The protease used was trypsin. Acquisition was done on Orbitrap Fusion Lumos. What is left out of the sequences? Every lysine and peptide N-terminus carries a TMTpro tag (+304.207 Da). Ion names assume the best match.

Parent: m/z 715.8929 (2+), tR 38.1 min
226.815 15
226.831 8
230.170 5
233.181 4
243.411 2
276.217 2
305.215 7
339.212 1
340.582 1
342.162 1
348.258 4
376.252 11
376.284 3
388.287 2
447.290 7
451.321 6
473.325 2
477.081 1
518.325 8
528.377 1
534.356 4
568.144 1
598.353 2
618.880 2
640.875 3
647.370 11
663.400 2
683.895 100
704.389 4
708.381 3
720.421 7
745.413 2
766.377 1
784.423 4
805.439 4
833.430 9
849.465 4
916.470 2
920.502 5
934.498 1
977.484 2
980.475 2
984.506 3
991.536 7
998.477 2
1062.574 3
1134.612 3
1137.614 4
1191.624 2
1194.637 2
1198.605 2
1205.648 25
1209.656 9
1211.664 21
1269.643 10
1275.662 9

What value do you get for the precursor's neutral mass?
The calculation (m/z − 1.00728) × 2 returns 1429.771 Da.

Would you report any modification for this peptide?
Modified: yes (oxidation on M7).

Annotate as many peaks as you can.
451.321 is y1 +K; 598.353 is y2 +M[+15.9949]; 784.423 is y4 +GE; 984.506 is y6 +AE; 376.252 is b1 +A; 447.290 is b2 +A; 518.325 is b3 +A; 647.370 is b4 +E; 704.389 is b5 +G; 833.430 is b6 +E; 980.475 is b7 +M[+15.9949]; 534.356 is y2-CH4SO; 663.400 is y3-CH4SO; 720.421 is y4-CH4SO; 849.465 is y5-CH4SO; 920.502 is y6-CH4SO; 991.536 is y7-CH4SO; 916.470 is b7-CH4SO; 348.258 is a1; 805.439 is a6; 683.895 is parent-CH4SO^2; 305.215 is cleaved tag

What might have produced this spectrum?
1. AAAEGEM[+15.9949]K - very high, 99%

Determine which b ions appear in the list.
b1, b2, b3, b4, b5, b6 and b7.

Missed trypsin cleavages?
Zero missed sites.